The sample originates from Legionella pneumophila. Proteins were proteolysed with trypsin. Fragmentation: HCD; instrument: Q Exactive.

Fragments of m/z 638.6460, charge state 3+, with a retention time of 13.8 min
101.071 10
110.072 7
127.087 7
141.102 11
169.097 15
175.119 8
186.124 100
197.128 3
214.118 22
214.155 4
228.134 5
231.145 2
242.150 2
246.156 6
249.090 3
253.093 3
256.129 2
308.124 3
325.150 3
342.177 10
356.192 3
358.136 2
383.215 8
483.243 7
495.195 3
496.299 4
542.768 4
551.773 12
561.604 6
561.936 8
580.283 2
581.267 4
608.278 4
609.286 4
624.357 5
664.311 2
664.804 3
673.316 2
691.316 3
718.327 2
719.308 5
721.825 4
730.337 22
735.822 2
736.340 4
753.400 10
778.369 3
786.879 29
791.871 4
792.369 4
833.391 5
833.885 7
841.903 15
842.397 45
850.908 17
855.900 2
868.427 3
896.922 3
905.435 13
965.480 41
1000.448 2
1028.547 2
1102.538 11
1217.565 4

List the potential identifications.
NVQLNQDHPDEQLHAR (99%)

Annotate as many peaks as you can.
ion	m/z
immonium Q	101.07
immonium H	110.07
y1	175.12
a2	186.12
b2	214.12
internal QL-28	214.16
internal VQ	228.13
internal QL	242.15
y2	246.16
internal DH	253.09
b3-17	325.15
b3	342.18
internal QLN	356.19
internal NQD	358.14
y3	383.22
y8^2	483.24
internal NQDH	495.20
y4	496.30
y9-18^2	542.77
y9^2	551.77
b10^2	581.27
y10^2	609.29
y5	624.36
y11-18^2	664.31
y11-17^2	664.80
y11^2	673.32
y12-17^2	721.83
y12^2	730.34
y6	753.40
y13-17^2	778.37
y13^2	786.88
y14-18^2	841.90
y14-17^2	842.40
y14^2	850.91
y7	868.43
y8	965.48
y9	1102.54
y10	1217.57

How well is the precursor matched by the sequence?
Theoretical m/z 638.6453; mass error +1.1 ppm.

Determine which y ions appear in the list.
y1, y2, y3, y4, y5, y6, y7, y8, y9, y10, y11, y12, y13 and y14.

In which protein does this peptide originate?
Acyl-coenzyme A dehydrogenase (C3928_02155, A0A2S6F714), residues 627 to 642 (other genes whose proteins hold it: 4).